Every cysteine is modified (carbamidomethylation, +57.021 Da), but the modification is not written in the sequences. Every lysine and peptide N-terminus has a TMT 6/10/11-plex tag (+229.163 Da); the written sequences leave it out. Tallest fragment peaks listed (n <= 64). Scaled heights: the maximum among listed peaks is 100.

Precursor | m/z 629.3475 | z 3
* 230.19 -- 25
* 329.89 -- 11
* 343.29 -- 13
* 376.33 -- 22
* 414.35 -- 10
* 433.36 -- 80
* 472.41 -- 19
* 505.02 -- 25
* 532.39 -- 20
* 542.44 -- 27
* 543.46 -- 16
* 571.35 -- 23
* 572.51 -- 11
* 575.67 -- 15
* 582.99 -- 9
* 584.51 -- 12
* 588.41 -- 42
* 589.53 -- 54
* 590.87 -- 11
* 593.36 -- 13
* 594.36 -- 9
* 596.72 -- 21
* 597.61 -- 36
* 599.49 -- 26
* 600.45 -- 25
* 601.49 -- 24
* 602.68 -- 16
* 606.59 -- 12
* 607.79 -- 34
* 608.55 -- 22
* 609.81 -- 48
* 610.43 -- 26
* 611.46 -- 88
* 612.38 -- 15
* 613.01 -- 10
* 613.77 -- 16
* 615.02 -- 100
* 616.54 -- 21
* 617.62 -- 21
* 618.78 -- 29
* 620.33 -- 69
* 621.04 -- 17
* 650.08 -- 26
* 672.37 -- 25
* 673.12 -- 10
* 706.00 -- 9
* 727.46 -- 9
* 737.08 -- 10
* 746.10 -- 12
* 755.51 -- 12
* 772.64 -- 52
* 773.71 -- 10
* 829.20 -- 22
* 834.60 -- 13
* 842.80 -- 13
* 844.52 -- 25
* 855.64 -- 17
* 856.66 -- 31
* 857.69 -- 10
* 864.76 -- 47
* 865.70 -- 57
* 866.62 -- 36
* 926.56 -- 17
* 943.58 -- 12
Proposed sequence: IAEETAVAQRPGGTTR [0.99]
Modified residues: only the fixed ones; Measured neutral mass: 1885.021 Da
Explained peaks: y15++ 772.64 | y6 588.41 | y12++ 607.79 | b15++ 856.66 | b10++ 650.08 | b4 or y13++ 672.37 | b6 844.52 | b1 343.29 | b13++ or b5-H2O 755.51 | y9 or b7 943.58 | y14++ 737.08 | b2 414.35

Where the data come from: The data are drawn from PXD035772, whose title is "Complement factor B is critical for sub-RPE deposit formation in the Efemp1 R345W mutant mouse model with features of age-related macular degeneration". Sample origin: Mus musculus. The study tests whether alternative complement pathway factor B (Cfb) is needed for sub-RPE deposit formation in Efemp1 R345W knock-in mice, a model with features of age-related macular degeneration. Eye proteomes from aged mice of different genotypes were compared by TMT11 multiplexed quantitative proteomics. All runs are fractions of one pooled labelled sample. Proteins were proteolysed with trypsin. Spectra from Orbitrap Fusion Lumos, fragmentation method CID. Fragments were measured at unit resolution, so match them within 0.5 m/z.